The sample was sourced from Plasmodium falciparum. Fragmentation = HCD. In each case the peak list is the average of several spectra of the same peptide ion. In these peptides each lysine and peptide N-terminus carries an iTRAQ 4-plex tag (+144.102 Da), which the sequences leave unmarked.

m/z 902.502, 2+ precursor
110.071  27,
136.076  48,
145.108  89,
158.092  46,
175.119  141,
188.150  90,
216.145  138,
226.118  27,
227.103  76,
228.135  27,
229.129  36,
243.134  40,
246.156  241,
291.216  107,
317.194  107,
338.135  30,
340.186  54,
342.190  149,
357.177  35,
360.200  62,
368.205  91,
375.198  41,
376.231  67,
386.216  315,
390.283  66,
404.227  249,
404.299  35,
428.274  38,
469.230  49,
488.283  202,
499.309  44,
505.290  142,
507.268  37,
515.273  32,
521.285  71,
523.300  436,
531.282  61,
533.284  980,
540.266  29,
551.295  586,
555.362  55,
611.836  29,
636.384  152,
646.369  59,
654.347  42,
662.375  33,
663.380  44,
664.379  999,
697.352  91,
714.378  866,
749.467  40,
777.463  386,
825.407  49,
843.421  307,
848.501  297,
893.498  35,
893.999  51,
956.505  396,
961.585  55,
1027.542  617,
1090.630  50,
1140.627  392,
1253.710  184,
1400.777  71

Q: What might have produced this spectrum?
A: ATSFLLALEPELEAR - 0.99

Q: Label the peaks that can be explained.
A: intact tag (145.108), y1-NH3 (158.092), y1 (175.119), a1 (188.150), b1 (216.145), int. EP (227.103), y2-NH3 (229.129), int. LE (243.134), y2 (246.156), b2 (317.194), int. LEP (340.186), y3 (375.198), a3 (376.231), b3-H2O (386.216), b3 (404.227), int. LEPE (469.230), y4 (488.283), a4 (523.300), b4-H2O (533.284), int. PELEA (540.266), b4 (551.295), a5 (636.384), b5-H2O (646.369), b5 (664.379), y6-NH3 (697.352), y6 (714.378), a6 (749.467), b6 (777.463), y7-H2O (825.407), y7 (843.421), b7 (848.501), prec-H2O 2+ (893.498), prec-H2O 2+ isotope (893.999), y8 (956.505), b8 (961.585), y9 (1027.542), b9 (1090.630), y10 (1140.627), y11 (1253.710), y12 (1400.777)

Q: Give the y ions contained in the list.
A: y1, y2, y3, y4, y6, y7, y8, y9, y10, y11 and y12.

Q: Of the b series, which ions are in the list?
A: b1, b2, b3, b4, b5, b6, b7, b8 and b9.